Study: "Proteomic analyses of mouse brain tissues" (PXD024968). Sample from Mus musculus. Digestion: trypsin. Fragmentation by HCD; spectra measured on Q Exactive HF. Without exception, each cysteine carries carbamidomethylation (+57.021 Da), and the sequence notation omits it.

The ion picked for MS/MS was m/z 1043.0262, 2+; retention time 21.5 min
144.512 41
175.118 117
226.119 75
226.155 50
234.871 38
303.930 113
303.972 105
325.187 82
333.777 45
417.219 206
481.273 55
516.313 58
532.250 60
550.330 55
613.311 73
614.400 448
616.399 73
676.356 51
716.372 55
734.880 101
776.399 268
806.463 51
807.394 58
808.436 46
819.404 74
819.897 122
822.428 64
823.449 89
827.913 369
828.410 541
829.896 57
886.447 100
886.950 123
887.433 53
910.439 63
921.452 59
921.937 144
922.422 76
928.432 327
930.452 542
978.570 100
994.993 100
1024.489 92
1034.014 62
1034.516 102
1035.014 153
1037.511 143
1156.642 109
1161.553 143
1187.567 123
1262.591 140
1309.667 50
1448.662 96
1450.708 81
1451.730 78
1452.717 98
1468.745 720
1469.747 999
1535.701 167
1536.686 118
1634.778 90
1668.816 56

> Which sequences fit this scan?
PKPQVSWTHNGHALDNQR (confidence 0.99)

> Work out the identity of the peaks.
y1 (175.118) | b2 (226.155) | int(PQV) (325.187) | y3 (417.219) | y4 (532.250) | b5 (550.330) | y6 (716.372) | b7 (823.449) | y8 (910.439) | y16-H2O^2+ (921.452) | y16-NH3^2+ (921.937) | y16^2+ (930.452) | y9 (1024.489) | p-H2O^2+ (1034.014) | p-NH3^2+ (1034.516) | p-NH3^2+ iso1 (1035.014) | y10 (1161.553) | y11 (1262.591) | y12 (1448.662) | y13 (1535.701) | y14 (1634.778) | b15 (1668.816)

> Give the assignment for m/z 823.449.
For m/z 823.449, the assignment is b7: the first 7 residues (PKPQVSW), charge 1+.